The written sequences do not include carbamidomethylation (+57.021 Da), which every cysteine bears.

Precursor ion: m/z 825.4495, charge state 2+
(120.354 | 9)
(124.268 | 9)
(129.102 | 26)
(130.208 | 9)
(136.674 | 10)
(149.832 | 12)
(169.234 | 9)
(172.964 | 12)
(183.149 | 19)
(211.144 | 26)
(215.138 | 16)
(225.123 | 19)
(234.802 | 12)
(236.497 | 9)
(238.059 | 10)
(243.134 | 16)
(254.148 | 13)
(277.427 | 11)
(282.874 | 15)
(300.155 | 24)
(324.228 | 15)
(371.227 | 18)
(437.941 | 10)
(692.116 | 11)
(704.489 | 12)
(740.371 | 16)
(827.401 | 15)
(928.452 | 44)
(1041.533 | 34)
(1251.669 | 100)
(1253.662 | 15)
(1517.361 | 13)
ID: ELGVPIITSPSFFSR (99%)
Formula: C77H120N18O22 | Precursor error: +1.2 ppm | Share of listed intensity explained: 61% | Cleavages seen: 7 of 14 | From protein: Syntaxin binding protein 3 (STXBP3, A0A671TQL4)
Fragment assignments:
y(11)+: 1251.669
y(8)+: 928.452
y(9)+: 1041.533
PI internal: 211.144
b(3)+: 300.155
PI-CO internal: 183.149
b(2)-H2O+: 225.123
a(2)+: 215.138
b(2)+: 243.134
y(6)+: 740.371
PII internal: 324.228
y(7)+: 827.401
GVP internal: 254.148

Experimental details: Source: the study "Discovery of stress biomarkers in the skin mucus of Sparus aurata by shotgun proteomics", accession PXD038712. Source organism: Sparus aurata. Recorded for this sample: material: skin mucus; treatment: hypoxia. Proteins were digested with trypsin. For these measurements the instrument was Q Exactive.